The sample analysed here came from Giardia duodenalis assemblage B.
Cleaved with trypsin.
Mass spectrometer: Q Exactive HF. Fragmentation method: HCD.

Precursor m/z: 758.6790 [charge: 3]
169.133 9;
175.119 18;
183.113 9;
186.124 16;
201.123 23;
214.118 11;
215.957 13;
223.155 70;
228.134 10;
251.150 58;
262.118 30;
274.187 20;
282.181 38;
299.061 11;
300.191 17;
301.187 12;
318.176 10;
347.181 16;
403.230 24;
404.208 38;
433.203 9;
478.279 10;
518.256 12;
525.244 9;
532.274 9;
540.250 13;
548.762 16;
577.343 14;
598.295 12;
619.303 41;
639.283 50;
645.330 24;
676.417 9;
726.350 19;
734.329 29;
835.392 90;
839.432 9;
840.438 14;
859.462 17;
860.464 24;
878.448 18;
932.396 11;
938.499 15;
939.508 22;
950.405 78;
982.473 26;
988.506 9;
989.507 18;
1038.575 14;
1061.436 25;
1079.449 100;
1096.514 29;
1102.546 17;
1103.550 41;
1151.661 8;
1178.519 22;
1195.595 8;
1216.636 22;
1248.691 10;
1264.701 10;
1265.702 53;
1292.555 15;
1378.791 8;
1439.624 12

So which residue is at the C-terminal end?
The residue is arginine (R).

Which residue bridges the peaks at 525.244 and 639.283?
It works out to 114.039, which fits asparagine (N) (residue mass 114.043).

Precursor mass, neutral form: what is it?
2273.015 Da, obtained as 3 × (m/z − 1.00728).

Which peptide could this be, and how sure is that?
- TGQTHNPVFNVEDTDTDEVR (0.99)

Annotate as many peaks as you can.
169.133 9 ?;
175.119 18 y1;
183.113 9 ?;
186.124 16 int(NV-CO);
201.123 23 ?;
214.118 11 int(NV);
215.957 13 ?;
223.155 70 ?;
228.134 10 ?;
251.150 58 ?;
262.118 30 int(FN);
274.187 20 y2;
282.181 38 ?;
299.061 11 ?;
300.191 17 ?;
301.187 12 ?;
318.176 10 ?;
347.181 16 ?;
403.230 24 y3;
404.208 38 ?;
433.203 9 ?;
478.279 10 ?;
518.256 12 y4;
525.244 9 b5;
532.274 9 ?;
540.250 13 b10-NH3 2+;
548.762 16 b10 2+;
577.343 14 ?;
598.295 12 b11 2+;
619.303 41 y5;
639.283 50 b6;
645.330 24 ?;
676.417 9 ?;
726.350 19 ?;
734.329 29 y6;
835.392 90 ?;
839.432 9 ?;
840.438 14 ?;
859.462 17 ?;
860.464 24 ?;
878.448 18 ?;
932.396 11 y8-H2O;
938.499 15 ?;
939.508 22 ?;
950.405 78 y8;
982.473 26 b9;
988.506 9 ?;
989.507 18 ?;
1038.575 14 ?;
1061.436 25 y9-H2O;
1079.449 100 y9;
1096.514 29 b10;
1102.546 17 ?;
1103.550 41 ?;
1151.661 8 ?;
1178.519 22 y10;
1195.595 8 ?;
1216.636 22 ?;
1248.691 10 ?;
1264.701 10 ?;
1265.702 53 ?;
1292.555 15 y11;
1378.791 8 ?;
1439.624 12 y12